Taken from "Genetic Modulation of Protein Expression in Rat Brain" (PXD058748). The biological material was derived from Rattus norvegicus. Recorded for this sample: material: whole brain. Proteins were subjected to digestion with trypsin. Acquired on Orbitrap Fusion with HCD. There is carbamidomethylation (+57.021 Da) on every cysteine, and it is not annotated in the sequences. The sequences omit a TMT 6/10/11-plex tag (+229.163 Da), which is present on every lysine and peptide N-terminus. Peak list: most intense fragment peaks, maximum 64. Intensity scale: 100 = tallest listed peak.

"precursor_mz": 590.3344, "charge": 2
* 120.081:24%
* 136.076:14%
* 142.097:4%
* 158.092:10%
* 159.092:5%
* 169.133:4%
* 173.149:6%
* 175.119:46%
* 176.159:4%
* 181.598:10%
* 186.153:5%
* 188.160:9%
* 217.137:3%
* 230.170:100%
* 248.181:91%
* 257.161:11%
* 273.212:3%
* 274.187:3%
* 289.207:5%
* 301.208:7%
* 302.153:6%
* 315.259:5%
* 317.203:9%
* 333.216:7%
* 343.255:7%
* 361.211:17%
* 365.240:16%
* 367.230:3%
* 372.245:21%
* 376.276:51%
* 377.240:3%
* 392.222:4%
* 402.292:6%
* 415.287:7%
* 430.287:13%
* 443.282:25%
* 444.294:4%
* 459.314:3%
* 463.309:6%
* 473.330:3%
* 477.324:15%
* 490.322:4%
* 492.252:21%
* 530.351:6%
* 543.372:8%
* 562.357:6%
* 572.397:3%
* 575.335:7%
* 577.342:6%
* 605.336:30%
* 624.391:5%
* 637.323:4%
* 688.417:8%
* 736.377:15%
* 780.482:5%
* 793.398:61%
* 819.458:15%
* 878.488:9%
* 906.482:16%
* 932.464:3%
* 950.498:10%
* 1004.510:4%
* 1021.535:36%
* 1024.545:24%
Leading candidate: MMLMGLVR
Confidence: 99%
Molecular formula: C48[13C]4H95N12[15N]O11S3
Precursor mass error: +0.2 ppm
Share of listed intensity explained: 43%
Annotation: {"175.119": "y1", "274.187": "y2", "444.294": "y4", "575.335": "y5", "688.417": "y6", "819.458": "y7", "361.211": "b1", "492.252": "b2", "605.336": "b3", "736.377": "b4", "793.398": "b5", "906.482": "b6", "158.092": "y1-NH3", "257.161": "y2-NH3", "333.216": "a1", "577.342": "a3", "878.488": "a6", "302.153": "int(LMG)", "230.170": "tag ion"}